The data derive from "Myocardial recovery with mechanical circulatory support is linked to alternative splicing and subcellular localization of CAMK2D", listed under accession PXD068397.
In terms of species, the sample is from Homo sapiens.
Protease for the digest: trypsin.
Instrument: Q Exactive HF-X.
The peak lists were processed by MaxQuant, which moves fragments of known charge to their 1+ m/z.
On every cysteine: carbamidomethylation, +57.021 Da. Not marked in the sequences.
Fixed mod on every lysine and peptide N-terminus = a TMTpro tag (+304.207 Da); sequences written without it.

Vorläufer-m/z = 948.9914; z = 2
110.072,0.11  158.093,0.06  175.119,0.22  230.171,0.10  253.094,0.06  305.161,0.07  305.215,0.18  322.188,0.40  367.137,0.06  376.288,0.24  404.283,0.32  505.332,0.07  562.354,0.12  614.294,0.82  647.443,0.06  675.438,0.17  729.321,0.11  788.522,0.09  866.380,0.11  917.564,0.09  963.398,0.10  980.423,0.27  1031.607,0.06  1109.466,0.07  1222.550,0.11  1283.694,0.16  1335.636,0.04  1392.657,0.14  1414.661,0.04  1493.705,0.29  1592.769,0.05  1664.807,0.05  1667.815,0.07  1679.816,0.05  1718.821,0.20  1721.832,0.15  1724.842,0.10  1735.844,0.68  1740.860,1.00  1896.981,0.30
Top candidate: VTGLIENHDYEFR [firm]
PTMs: only the fixed ones
Molecular formula: C79[13C]7H130N20[15N]2O26
Monoisotopic mass: 1895.9702 Da
Mass error: -1.0 ppm
Intensity explained: 66%
Organism: Homo sapiens
Fragment assignments: 110.072: H immonium, 158.093: y1-NH3, 175.119: y1, 253.094: int HD, 305.161: y2-NH3, 305.215: tag ion, 322.188: y2, 367.137: int NHD, 376.288: a1, 404.283: b1, 505.332: b2, 562.354: b3, 614.294: y4, 647.443: a4, 675.438: b4, 729.321: y5, 788.522: b5, 866.380: y6, 917.564: b6, 963.398: y7-NH3, 980.423: y7, 1031.607: b7, 1109.466: y8, 1222.550: y9, 1283.694: b9, 1335.636: y10, 1392.657: y11, 1493.705: y12, 1896.981: prec